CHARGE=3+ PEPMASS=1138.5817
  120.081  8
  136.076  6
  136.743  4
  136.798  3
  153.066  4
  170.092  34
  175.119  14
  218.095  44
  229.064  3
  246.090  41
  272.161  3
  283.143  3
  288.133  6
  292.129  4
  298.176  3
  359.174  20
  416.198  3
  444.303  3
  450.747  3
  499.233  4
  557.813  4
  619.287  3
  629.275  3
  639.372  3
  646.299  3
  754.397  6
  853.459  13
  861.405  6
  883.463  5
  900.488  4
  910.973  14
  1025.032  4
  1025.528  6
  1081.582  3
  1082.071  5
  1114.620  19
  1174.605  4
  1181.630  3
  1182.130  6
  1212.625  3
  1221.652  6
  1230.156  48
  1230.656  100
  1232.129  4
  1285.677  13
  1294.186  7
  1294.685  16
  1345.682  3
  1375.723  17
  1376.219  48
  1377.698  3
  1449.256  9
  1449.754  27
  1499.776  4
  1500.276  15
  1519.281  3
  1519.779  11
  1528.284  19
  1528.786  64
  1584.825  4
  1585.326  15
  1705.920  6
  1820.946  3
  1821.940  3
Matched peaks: nothing assigned
Peptide call: unassigned
Neutral mass: 3412.723 Da

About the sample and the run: Proteolytic enzyme: trypsin. The fragmentation method was HCD, and the measurements were made on Orbitrap Exploris 480.